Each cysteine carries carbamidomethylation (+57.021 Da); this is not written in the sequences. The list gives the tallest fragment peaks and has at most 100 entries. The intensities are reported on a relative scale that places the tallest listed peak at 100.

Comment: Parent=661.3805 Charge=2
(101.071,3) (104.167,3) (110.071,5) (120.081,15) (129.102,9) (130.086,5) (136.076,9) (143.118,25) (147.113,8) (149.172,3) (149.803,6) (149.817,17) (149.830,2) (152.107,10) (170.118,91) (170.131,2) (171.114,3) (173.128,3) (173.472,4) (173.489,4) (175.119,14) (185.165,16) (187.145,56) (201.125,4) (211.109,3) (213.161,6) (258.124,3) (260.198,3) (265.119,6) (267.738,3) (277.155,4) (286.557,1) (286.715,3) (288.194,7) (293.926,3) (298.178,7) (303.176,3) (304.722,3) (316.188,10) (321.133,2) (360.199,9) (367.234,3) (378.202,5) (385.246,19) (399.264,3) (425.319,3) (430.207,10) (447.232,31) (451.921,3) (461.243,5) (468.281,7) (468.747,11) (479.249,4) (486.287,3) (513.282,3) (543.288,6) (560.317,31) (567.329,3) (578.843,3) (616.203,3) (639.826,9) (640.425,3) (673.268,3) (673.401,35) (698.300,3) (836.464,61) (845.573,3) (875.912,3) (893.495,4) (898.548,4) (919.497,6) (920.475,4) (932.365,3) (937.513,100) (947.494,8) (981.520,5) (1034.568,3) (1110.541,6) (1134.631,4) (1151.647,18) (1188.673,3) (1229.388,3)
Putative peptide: GLK(+86.04)TYLISGQR - strong, 90%
Chemical formula: C59H100N16O18
Calculated monoisotopic mass: 1320.7402 Da
Mass error: +4.8 ppm
Share of listed intensity explained: 54%
Stretches of unproven order: G1-L2
Peak annotations:
- 175.119: y1
- 303.176: y2
- 360.199: y3
- 447.232: y4
- 560.317: y5
- 673.401: y6
- 836.464: y7
- 937.513: y8
- 1151.647: y9
- 171.114: b2
- 385.246: b3
- 486.287: b4
- 430.207: y4-NH3
- 543.288: y5-NH3
- 919.497: y8-H2O
- 1134.631: y9-NH3
- 367.234: b3-H2O
- 468.281: b4-H2O
- 143.118: a2
- 173.128: internal IS-CO
- 201.125: internal IS
- 265.119: internal TY
- 277.155: internal YL
- 288.194: internal K(+86.04)T-CO
- 298.178: internal K(+86.04)T-H2O
- 316.188: internal K(+86.04)T
- 378.202: internal TYL
- 461.243: internal K(+86.04)TY-H2O
- 479.249: internal K(+86.04)TY
- 101.071: imm Q
- 136.076: imm Y

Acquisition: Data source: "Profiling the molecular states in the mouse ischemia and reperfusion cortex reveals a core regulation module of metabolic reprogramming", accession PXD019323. This one is from Mus musculus. Proteins were subjected to digestion with trypsin. Acquired on Q Exactive Plus with HCD.